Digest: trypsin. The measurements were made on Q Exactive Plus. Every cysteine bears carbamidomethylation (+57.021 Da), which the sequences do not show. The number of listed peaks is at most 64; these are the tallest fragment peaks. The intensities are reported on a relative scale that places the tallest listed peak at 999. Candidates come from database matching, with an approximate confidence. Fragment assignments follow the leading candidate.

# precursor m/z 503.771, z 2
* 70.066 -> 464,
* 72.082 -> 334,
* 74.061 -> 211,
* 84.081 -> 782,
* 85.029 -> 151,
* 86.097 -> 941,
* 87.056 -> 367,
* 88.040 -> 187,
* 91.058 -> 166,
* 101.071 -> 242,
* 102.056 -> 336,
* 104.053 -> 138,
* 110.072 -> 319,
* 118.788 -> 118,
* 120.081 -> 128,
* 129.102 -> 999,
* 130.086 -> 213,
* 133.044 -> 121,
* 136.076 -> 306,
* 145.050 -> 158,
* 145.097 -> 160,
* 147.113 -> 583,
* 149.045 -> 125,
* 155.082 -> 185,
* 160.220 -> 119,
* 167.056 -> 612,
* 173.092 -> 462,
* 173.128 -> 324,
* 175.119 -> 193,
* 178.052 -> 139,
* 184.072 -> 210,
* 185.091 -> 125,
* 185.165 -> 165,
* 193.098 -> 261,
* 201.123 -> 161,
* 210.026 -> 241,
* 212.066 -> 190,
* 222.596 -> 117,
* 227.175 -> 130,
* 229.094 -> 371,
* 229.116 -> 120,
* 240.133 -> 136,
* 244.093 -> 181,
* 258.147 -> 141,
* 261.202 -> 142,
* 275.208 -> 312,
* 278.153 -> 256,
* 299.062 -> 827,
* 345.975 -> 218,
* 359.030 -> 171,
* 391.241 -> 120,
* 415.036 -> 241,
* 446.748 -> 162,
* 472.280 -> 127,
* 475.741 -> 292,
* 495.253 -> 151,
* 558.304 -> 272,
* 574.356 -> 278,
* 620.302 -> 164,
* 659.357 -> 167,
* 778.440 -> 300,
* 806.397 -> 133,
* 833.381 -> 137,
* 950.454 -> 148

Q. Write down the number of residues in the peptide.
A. Number of residues: 9.

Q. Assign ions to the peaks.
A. 147.113 y1, 275.208 y2, 574.356 y5, 778.440 y7, 446.748 y8^2, 229.094 b2, 129.102 y1-H2O, 130.086 y1-NH3, 212.066 b2-NH3, 87.056 a1, 495.253 p-NH3^2, 72.082 imm. V, 84.081 imm. K-NH3, 102.056 imm. E, 120.081 imm. F

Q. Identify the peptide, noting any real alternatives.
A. NNGFAVEKK (0.99)